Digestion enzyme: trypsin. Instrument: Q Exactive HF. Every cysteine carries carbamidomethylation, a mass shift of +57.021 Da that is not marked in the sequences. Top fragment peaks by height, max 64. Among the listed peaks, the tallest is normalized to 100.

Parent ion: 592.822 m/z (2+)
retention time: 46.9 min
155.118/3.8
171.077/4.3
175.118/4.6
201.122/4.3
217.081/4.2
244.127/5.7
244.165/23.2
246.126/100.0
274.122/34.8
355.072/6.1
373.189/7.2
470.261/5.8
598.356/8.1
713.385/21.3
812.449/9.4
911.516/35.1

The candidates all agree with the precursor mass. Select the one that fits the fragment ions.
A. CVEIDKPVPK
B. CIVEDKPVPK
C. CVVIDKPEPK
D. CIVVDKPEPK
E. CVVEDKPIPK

D, CIVVDKPEPK. The b and y ion matches total 1 for A, 5 for B, 5 for C, 7 for D and 1 for E.

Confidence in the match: 0.99
Fragment assignments: 244.127 [int. DK]; 244.165 [y(2)]; 246.126 [a(2)]; 274.122 [b(2)]; 373.189 [b(3)]; 470.261 [y(4)]; 598.356 [y(5)]; 713.385 [y(6)]; 911.516 [y(8)]